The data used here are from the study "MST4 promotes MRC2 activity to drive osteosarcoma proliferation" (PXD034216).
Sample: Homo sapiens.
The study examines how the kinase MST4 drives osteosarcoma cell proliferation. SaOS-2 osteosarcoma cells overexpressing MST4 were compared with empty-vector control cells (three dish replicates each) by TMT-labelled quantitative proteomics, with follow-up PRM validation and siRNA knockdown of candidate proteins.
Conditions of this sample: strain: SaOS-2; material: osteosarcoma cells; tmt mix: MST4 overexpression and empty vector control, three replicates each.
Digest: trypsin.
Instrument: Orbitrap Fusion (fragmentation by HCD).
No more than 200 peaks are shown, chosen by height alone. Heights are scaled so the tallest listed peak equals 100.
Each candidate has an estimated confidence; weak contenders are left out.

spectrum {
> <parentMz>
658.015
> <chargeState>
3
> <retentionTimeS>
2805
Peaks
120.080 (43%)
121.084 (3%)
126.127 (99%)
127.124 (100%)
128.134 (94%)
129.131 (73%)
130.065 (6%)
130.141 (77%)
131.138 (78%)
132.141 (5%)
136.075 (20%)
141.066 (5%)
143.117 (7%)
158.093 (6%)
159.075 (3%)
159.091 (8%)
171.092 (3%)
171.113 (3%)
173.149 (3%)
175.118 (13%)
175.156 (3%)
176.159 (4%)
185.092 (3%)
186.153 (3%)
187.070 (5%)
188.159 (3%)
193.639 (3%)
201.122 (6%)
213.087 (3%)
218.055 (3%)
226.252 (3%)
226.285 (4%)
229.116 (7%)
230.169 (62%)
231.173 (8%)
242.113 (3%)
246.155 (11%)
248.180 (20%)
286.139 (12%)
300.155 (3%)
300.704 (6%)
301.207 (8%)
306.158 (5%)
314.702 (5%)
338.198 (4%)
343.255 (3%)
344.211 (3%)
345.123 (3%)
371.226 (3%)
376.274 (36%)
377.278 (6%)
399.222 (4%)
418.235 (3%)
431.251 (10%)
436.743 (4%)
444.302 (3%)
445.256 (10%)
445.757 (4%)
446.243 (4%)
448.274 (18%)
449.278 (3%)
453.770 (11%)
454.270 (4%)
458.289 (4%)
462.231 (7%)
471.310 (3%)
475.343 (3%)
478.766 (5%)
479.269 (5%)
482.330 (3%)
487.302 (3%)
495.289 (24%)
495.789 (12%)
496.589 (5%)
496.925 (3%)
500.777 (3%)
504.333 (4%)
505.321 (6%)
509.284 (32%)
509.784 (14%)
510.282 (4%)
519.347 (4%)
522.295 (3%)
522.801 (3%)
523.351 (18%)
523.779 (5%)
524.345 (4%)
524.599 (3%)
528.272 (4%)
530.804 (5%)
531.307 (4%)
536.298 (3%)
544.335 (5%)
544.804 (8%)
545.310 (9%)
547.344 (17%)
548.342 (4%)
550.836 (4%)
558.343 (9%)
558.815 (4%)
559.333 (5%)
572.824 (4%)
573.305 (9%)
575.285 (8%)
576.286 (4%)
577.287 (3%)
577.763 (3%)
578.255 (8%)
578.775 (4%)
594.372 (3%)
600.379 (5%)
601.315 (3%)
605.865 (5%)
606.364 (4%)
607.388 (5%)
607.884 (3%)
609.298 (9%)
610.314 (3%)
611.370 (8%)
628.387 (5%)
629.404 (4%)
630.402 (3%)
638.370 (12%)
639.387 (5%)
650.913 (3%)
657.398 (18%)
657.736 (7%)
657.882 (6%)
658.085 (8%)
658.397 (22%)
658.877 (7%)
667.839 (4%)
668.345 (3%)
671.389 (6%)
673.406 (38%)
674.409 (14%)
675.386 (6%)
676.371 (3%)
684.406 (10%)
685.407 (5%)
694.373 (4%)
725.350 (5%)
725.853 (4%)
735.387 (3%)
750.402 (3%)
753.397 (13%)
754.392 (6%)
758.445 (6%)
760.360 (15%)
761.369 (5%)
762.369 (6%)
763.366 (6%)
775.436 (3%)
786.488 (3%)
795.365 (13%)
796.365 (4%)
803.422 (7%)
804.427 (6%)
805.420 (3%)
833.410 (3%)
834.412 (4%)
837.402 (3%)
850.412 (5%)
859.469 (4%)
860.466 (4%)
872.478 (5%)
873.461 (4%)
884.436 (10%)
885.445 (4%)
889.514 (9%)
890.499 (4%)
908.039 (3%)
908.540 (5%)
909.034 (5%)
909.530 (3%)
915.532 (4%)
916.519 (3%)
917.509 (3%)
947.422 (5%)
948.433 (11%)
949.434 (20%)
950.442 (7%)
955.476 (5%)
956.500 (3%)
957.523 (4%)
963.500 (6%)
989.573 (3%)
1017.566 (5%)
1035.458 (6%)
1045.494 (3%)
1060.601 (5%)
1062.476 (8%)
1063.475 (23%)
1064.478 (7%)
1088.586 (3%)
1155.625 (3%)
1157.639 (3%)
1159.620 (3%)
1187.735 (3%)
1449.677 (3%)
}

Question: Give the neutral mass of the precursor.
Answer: Take the m/z, subtract 1.00728, multiply what remains by 3, and you get 1971.023 Da.

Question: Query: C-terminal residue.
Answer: K (lysine).

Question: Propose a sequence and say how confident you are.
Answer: (tmt)-RLEFNQAMDDFK(tmt)
Match confidence: almost certain, 99%
Alternatives: none in contention

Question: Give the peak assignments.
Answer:
immonium F: 120.080
immonium F 13C: 121.084
reporter ion: 126.127
reporter ion: 127.124
reporter ion: 128.134
reporter ion: 129.131
reporter ion: 130.141
reporter ion: 131.138
reporter ion 13C: 132.141
b1++: 193.639
tag ion: 230.169
tag ion 13C: 231.173
b3++: 314.702
y1+: 376.274
y1+ 13C: 377.278
b5-NH3++: 436.743
b5++: 445.256
b5++ 13C: 445.757
b2-NH3+: 482.330
b6-NH3++: 500.777
b6++: 509.284
b6++ 13C: 509.784
b6++ 13C2: 510.282
b7-NH3++: 536.298
b7++: 544.804
b7++ 13C: 545.310
b8-H2O++: 601.315
b3-NH3+: 611.370
y3+: 638.370
b9++: 667.839
b9++ 13C: 668.345
b10++: 725.350
b10++ 13C: 725.853
y4-H2O+: 735.387
y4+: 753.397
b4-NH3+: 758.445
b5-NH3+: 872.478
y5+: 884.436
y5+ 13C: 885.445
b5+: 889.514
y6+: 955.476
a6+: 989.573
b6+: 1017.566

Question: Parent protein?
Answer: CUE domain-containing protein 1 (CUEDC1, Q9NWM3), residues 44 to 55.

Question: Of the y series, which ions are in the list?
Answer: y1, y3, y4, y5 and y6.